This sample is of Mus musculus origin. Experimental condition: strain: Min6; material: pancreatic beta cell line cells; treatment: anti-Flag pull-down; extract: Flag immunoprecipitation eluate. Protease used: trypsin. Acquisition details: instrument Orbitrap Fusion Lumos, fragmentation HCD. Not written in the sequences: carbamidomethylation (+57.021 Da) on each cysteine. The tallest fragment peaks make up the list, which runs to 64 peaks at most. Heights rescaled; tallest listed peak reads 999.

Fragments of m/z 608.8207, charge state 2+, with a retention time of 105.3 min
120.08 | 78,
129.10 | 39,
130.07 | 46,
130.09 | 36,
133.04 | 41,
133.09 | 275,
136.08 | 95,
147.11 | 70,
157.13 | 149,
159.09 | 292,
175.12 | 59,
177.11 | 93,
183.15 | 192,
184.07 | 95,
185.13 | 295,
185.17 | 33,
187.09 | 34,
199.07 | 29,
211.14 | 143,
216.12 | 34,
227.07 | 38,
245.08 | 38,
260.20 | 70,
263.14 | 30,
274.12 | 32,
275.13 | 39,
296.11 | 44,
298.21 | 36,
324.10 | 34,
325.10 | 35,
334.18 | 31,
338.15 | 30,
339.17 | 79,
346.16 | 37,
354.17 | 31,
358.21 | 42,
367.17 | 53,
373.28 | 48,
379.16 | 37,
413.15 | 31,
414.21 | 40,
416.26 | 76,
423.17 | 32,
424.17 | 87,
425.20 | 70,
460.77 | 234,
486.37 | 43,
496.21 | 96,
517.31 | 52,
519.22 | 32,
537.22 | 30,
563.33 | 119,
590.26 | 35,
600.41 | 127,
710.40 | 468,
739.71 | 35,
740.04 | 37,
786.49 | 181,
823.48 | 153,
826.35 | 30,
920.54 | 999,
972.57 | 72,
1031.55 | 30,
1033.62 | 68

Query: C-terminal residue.
The residue is lysine (K).

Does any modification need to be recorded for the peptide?
Modifications to report: none.

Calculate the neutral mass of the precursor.
1215.627 Da, where the mass equals 2 times (m/z − 1.00728).

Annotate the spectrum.
147.11	y_1 +K
260.20	y_2 +L
373.28	y_3 +L
486.37	y_4 +L
600.41	y_5 +N
786.49	y_6 +W
972.57	y_7 +W
245.08	b_2 +ED
129.10	y_1-18
130.09	y_1-17
227.07	b_2-18
413.15	b_3-18
826.35	b_6-18
159.09	imm W

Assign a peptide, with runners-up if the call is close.
EDWWNLLLK (prob. 99%)

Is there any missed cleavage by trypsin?
No.

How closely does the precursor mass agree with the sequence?
Expected m/z 608.8217; deviation -1.6 ppm.

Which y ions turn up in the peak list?
y1, y2, y3, y4, y5, y6 and y7.